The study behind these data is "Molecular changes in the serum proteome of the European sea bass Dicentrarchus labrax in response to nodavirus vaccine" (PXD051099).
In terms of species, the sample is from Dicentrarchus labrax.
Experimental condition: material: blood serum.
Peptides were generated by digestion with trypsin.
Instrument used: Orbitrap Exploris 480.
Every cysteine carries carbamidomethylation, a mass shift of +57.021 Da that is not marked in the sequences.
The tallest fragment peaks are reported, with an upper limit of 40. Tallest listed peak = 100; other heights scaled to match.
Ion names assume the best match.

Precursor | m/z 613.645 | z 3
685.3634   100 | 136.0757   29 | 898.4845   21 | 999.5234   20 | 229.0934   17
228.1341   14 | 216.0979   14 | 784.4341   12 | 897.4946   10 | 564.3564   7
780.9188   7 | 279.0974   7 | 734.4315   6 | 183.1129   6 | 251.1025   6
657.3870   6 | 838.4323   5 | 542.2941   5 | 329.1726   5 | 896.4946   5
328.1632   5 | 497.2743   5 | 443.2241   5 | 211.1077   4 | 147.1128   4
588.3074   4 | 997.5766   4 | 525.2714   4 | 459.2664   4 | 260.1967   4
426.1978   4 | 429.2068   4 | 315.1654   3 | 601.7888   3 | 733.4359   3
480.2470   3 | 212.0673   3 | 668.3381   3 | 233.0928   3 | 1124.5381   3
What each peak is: immonium Y at 136.0757; y1 at 147.1128; a2 at 251.1025; y2 at 260.1967; b2 at 279.0974; y10^2 at 564.3564; y12^2 at 657.3870; y14^2 at 780.9188; y15^2 at 838.4323
Matches:
#1 YDSCGEPPRIPHAVIK	90%
Modified residues: only the fixed ones; Formula: C81H127N23O24S; Cleavages seen: 6 of 15; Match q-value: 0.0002; Protein: Sushi domain-containing protein (LOC127362481, A0A8P4GD71); Protein's organism: Dicentrarchus labrax; Observed mass: 1837.913 Da